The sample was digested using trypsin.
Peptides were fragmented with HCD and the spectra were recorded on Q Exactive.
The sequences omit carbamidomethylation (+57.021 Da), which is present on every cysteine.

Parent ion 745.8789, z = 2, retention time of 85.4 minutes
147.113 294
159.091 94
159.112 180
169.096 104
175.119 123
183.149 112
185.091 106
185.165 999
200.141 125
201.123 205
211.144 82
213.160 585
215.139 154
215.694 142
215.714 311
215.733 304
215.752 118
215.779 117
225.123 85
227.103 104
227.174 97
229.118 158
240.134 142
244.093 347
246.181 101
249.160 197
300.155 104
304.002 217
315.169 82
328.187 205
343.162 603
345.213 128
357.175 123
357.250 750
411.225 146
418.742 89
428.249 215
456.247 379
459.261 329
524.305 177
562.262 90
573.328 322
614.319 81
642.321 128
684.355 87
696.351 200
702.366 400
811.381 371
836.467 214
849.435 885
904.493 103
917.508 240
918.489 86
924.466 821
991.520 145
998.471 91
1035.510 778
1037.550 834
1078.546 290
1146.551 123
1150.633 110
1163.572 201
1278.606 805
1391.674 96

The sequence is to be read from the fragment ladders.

The precursor at m/z 745.8789 with charge 2+ has a neutral mass of 1489.743 Da.

In the y series, reading runs from the C-terminus and begins at water plus a proton (19.018):
y1 147.113: +128.095 = K
y3 357.250: +210.137 = tentatively L/I + P, order unknown
y5 573.328: +216.078 = tentatively D + T, or E + S, order unknown
y6 702.366: +129.038 = E
y7 849.435: +147.069 = F
y8 1035.510: +186.075 = W
y9 1163.572: +128.062 = Q
y10 1278.606: +115.034 = D
y11 1391.674: +113.068 = L/I
Delta mass, final y ion to intact peptide (MH+): 99.08 = V

Here is the b series, read from the N-terminus and starting from a proton (1.007):
b2 213.160: +212.153 = tentatively L/I + V, order unknown
b3 328.187: +115.027 = D
b4 456.247: +128.060 = Q
b5 642.321: +186.074 = W

Reading, N- to C-terminus: VLDQWFE[216.078][210.137]K (unresolved stretches are given as masses). Leu and Ile weigh the same, so both are written L.

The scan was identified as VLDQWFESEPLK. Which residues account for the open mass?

The gap of 216.078 is SE, calculated 216.075.
The gap of 210.137 is PL, calculated 210.137.
Calculated mass 1489.745 Da; observed 1489.743 Da.

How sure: very strong, 99%
Ions assigned: y1 (147.113), imm. W (159.091), int PL-CO (183.149), a2 (185.165), int LD-CO (201.123), int PL (211.144), b2 (213.160), int EP (227.103), int LD (229.118), int DQ (244.093), b3 (328.187), int LDQ (357.175), y3 (357.250), a4 (428.249), b4 (456.247), y5 (573.328), b5 (642.321), y6-H2O (684.355), y11++ (696.351), y6 (702.366), y7 (849.435), y8 (1035.510), y9-NH3 (1146.551), y9 (1163.572), y10 (1278.606), y11 (1391.674)